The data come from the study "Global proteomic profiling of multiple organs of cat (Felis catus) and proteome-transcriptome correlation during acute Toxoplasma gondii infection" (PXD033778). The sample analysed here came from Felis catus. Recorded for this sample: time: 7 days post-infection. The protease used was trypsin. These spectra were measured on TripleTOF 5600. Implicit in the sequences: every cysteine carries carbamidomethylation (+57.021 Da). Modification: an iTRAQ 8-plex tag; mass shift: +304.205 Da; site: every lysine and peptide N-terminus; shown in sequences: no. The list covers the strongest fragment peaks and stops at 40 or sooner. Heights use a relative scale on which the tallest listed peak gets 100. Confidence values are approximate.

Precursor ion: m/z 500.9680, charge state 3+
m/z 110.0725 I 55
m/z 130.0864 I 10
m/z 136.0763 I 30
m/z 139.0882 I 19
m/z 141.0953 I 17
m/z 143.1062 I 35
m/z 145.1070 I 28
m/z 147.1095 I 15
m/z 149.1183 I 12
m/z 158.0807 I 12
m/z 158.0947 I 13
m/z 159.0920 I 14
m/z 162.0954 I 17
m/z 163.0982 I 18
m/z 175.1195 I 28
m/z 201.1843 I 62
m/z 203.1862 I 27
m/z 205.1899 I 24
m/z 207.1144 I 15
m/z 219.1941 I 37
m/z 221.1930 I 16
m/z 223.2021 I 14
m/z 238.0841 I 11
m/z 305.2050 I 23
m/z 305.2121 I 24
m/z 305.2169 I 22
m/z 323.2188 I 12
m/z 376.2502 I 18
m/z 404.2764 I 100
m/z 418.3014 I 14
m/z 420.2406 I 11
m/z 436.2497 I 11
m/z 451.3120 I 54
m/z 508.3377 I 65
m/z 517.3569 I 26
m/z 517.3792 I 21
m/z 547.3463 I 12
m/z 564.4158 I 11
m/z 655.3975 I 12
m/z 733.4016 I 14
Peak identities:
451.3120: y1
508.3377: y2
655.3975: y3
404.2764: b1
517.3569: b2
Peptide matches:
  VLGQGSFGK (99%)
Modified residues: only the fixed ones
Elemental formula: C54[13C]14H113N17[15N]2O18
Mass error: -6.6 ppm
Intensity explained: 26%
Bonds covered: 5 of 8
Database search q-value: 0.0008
Measured neutral mass: 1499.882 Da
Order not shown by the fragments: G3-S6